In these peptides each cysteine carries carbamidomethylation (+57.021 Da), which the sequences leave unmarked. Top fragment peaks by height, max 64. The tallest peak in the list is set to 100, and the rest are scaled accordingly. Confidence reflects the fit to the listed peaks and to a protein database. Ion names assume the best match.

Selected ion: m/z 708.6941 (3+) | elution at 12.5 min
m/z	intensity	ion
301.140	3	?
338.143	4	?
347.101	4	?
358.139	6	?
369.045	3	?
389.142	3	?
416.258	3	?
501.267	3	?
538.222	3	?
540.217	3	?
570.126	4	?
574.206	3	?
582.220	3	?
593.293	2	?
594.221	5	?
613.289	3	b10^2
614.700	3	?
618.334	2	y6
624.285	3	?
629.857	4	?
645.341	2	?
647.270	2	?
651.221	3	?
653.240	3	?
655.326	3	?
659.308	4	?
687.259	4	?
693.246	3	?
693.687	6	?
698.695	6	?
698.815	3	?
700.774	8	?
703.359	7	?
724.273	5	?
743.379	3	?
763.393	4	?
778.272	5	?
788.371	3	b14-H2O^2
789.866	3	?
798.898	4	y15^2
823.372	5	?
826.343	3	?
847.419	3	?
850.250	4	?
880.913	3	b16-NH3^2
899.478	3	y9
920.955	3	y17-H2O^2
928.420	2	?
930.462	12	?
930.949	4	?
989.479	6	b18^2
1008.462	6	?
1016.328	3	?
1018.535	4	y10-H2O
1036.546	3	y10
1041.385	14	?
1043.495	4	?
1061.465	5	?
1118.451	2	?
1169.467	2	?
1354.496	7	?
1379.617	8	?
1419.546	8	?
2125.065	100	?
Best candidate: HKVYACEVTHQ(-nh3)GLSSPVTK [outside chance, 35%]

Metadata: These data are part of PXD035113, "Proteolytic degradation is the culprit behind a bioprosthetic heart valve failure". Organism of origin: Homo sapiens. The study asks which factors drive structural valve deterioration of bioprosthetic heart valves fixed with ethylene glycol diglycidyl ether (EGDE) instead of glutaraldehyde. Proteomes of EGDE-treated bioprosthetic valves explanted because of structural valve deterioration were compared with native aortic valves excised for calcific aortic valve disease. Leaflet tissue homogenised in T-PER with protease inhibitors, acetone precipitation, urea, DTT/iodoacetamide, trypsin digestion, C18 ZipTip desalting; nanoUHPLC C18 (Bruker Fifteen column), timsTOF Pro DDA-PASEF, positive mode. The protein sample was treated with trypsin for digestion.